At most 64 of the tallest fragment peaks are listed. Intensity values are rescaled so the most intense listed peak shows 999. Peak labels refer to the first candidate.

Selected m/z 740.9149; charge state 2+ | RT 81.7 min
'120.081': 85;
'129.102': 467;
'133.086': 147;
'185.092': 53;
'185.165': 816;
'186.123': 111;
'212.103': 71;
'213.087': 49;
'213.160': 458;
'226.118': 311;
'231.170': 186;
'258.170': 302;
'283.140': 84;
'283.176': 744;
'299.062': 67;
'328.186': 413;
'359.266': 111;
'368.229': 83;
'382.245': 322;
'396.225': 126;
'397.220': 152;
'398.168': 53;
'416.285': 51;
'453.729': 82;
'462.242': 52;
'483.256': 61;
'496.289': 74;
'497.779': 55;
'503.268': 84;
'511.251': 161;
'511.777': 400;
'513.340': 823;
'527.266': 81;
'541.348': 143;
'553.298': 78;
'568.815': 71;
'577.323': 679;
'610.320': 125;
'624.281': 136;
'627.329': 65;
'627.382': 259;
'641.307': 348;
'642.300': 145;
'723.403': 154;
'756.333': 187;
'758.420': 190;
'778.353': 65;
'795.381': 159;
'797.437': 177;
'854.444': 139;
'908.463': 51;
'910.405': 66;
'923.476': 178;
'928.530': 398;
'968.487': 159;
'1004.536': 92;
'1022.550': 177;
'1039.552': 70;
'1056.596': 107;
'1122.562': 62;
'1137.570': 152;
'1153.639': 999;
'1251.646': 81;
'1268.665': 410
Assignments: 231.170 y2, 359.266 y3, 416.285 y4, 513.340 y5, 627.382 y6, 758.420 y7, 928.530 y9, 1056.596 y10, 1153.639 y11, 577.323 y11²⁺, 1268.665 y12, 213.160 b2, 328.186 b3, 553.298 b5, 610.320 b6, 723.403 b7, 854.444 b8, 968.487 b9, 1122.562 b11, 1039.552 y10-NH3, 568.815 y11-NH3²⁺, 1251.646 y12-NH3, 185.165 a2, 185.092 int(DP-CO), 186.123 int(GK), 212.103 int(NP), 213.087 int(DP), 226.118 int(PQ), 283.140 int(PQG), 283.176 int(PGK), 382.245 int(PGKV), 396.225 int(PQGL), 397.220 int(NPGK), 398.168 int(DPQG), 527.266 int(PQGLM), 641.307 int(PQGLMN)
Possible sequences:
1) VLDPQGLMNPGKVL 99%
Chemical formula: C66H113N17O19S; Error: +2.2 ppm; Explained intensity: 70%; Bond coverage: 11 of 13; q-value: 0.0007; Species: Homo sapiens; Observed mass: 1479.815 Da

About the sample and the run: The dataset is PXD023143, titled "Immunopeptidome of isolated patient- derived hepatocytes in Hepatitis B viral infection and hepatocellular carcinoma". The material is from Homo sapiens. No protease step here; the peptides were measured undigested. Instrument: Orbitrap Fusion Lumos; fragmentation: HCD.